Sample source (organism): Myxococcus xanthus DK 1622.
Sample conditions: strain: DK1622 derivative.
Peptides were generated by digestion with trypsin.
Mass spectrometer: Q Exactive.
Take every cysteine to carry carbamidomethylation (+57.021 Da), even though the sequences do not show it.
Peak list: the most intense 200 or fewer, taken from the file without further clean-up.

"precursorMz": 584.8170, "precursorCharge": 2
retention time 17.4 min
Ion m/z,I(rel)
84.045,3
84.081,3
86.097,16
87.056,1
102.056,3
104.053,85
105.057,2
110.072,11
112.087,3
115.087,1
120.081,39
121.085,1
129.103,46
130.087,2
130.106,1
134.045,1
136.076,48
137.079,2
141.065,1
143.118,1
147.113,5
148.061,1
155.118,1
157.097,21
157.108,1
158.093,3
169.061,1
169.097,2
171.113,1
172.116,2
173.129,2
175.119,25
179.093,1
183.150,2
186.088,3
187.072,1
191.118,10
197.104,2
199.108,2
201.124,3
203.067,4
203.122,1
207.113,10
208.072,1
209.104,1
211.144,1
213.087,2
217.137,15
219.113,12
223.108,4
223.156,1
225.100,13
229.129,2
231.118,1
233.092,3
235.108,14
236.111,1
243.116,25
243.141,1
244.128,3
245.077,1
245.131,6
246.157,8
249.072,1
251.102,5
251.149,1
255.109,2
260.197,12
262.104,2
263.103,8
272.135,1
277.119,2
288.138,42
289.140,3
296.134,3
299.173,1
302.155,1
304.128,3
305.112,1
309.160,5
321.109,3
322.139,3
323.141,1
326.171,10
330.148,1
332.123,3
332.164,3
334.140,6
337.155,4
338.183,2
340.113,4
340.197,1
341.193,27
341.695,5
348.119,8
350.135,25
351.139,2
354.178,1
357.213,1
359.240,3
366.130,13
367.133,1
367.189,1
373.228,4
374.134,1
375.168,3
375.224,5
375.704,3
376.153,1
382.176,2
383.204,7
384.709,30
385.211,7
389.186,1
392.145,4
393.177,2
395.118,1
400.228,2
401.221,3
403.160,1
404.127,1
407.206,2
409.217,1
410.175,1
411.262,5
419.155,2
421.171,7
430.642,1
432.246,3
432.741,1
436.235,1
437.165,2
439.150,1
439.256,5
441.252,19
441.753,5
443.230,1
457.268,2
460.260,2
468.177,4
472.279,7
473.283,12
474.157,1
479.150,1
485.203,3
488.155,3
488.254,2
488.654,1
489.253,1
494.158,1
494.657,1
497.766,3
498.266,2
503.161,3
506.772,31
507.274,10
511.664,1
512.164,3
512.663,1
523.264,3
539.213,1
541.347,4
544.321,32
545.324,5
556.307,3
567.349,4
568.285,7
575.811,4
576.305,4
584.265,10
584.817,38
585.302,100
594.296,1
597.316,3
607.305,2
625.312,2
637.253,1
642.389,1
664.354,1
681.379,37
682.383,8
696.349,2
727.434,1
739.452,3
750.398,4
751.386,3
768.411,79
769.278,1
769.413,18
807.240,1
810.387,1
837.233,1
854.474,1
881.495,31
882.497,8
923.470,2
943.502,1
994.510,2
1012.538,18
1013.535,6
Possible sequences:
  GVMLSHANIAR [99%]
PTMs: none; Formula: C49H85N17O14S; Mass error: +1.0 ppm; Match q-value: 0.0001; From protein: Long-chain-fatty-acid--CoA ligase (MXAN_2536, Q1D9B8); Organism: Myxococcus xanthus; Observed mass: 1167.619 Da
Peak assignments:
175.119  y1
246.157  y2
359.240  y3
473.283  y4
544.321  y5
681.379  y6
341.193  y6^2+
768.411  y7
384.709  y7^2+
881.495  y8
441.252  y8^2+
1012.538  y9
506.772  y9^2+
556.307  y10^2+
157.097  b2
288.138  b3
401.221  b4
488.254  b5
625.312  b6
696.349  b7
810.387  b8
923.470  b9
994.510  b10
497.766  b10^2+
157.108  y1-18
158.093  y1-17
229.129  y2-17
664.354  y6-17
750.398  y7-18
751.386  y7-17
375.704  y7-18^2+
432.246  y8-18^2+
432.741  y8-17^2+
607.305  b6-18
129.103  a2
373.228  a4
460.260  a5
597.316  a6
575.811  p-18^2+
576.305  p-17^2+
584.817  p^2+
173.129  int LS-28
186.088  int AN
197.104  int SH-28
201.124  int LS
203.122  int VM-28
209.104  int HA
217.137  int ML-28
225.100  int SH
231.118  int VM
245.131  int ML
296.134  int SHA
299.173  int ANI
332.164  int MLS
338.183  int LSH
409.217  int LSHA
86.097  imm. L/I
87.056  imm. N
104.053  imm. M
110.072  imm. H
112.087  imm. R-17
105.057  imm. M isotope
130.106  a2 isotope
289.140  b3 isotope
341.695  y6^2+ isotope
385.211  y7^2+ isotope
441.753  y8^2+ isotope
489.253  b5 isotope
498.266  b10^2+ isotope
507.274  y9^2+ isotope
545.324  y5 isotope
682.383  y6 isotope
769.413  y7 isotope
882.497  y8 isotope
1013.535  y9 isotope